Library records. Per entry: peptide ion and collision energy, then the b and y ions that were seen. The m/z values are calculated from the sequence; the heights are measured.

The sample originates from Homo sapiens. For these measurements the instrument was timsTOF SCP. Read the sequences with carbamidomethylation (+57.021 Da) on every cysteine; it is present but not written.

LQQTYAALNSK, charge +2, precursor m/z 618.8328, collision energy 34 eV
234.1448 | 51 (y2)
242.1499 | 30 (b2)
348.1877 | 37 (y3)
370.2085 | 23 (b3)
461.2718 | 39 (y4)
471.2562 | 18 (b4)
532.3090 | 100 (y5)
603.3461 | 40 (y6)
766.4094 | 46 (y7)
776.3937 | 30 (b7)
867.4570 | 46 (y8)
889.4778 | 9 (b8)
995.5156 | 34 (y9)
1003.5208 | 12 (b9)
1090.5527 | 10 (b10)

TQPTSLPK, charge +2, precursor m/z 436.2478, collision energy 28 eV
230.1135 | 28 (b2)
244.1656 | 24 (y2)
357.2496 | 21 (y3)
444.2816 | 44 (y4)
545.3293 | 20 (y5)
628.3301 | 20 (b6)
642.3821 | 100 (y6)
770.4407 | 19 (y7)

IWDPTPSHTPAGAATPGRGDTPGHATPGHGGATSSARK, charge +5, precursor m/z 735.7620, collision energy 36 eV
300.1707 | 66 (b2)
415.1976 | 44 (b3)
417.7250 | 59 (y9^2+)
461.2831 | 67 (y4)
467.7245 | 66 (b8^2+)
486.2545 | 56 (y10^2+)
512.2504 | 74 (b4)
518.2484 | 73 (b9^2+)
548.3151 | 35 (y5)
563.2916 | 100 (y12^2+)
602.2933 | 42 (b11^2+)
613.2980 | 34 (b5)
613.8154 | 43 (y13^2+)
649.3340 | 31 (y14^2+)
649.3628 | 29 (y6)
666.3226 | 25 (b13^2+)
710.3508 | 95 (b6)
720.3999 | 24 (y7)
746.3742 | 56 (y16^2+)
777.4213 | 36 (y8)
794.9006 | 61 (y17^2+)
797.3828 | 18 (b7)
834.4428 | 33 (y9)
845.4244 | 66 (y18^2+)
902.9379 | 45 (y19^2+)
934.4418 | 52 (b8)
993.4769 | 35 (b20^2+)
1028.5232 | 28 (y11)
1035.4894 | 34 (b9)
1086.5363 | 49 (y23^2+)
1125.5759 | 41 (y12)
1172.5787 | 18 (y25^2+)

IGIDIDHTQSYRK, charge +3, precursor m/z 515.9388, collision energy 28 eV
433.2243 | 74 (b8^2+)
460.2408 | 46 (y7^2+)
553.3093 | 100 (y4)
574.2964 | 75 (y9^2+)
631.8098 | 79 (y10^2+)
681.3679 | 52 (y5)
688.3519 | 76 (y11^2+)
716.8626 | 40 (y12^2+)
782.4155 | 61 (y6)
919.4744 | 69 (y7)
1034.5013 | 37 (y8)

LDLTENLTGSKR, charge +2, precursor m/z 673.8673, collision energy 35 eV
229.1183 | 100 (b2)
342.2024 | 38 (b3)
390.2459 | 57 (y3)
443.2500 | 84 (b4)
447.2674 | 77 (y4)
548.3151 | 66 (y5)
661.3992 | 79 (y6)
686.3356 | 40 (b6)
775.4421 | 59 (y7)
904.4847 | 92 (y8)
1044.5208 | 23 (b10)
1118.6165 | 43 (y10)

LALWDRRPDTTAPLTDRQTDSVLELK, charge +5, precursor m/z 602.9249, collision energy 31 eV
260.1969 | 69 (y2)
389.2395 | 85 (y3)
502.3235 | 57 (y4)
601.3920 | 87 (y5)
663.3517 | 100 (b11^2+)
698.8702 | 49 (b12^2+)
702.8701 | 60 (y12^2+)
755.4199 | 60 (b6)
807.9385 | 83 (y14^2+)
911.5210 | 56 (b7)

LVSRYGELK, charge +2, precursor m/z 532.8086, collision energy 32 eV
260.1969 | 54 (y2)
456.2929 | 42 (b4)
609.3243 | 59 (y5)
676.3777 | 24 (b6)
765.4254 | 42 (y6)
805.4203 | 100 (b7)
852.4574 | 60 (y7)
918.5043 | 71 (b8)
951.5258 | 23 (y8)

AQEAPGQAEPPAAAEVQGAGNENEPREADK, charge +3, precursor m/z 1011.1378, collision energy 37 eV
329.1456 | 90 (b3)
400.1827 | 52 (b4)
497.2354 | 37 (b5)
554.2569 | 33 (b6)
665.3051 | 64 (y12^2+)
682.3155 | 25 (b7)
715.3734 | 37 (y6)
753.3526 | 72 (b8)
757.8452 | 67 (y14^2+)
882.3952 | 97 (b9)
907.4192 | 73 (y17^2+)
1075.5090 | 56 (y21^2+)
1076.5007 | 31 (b11)
1175.5490 | 100 (y23^2+)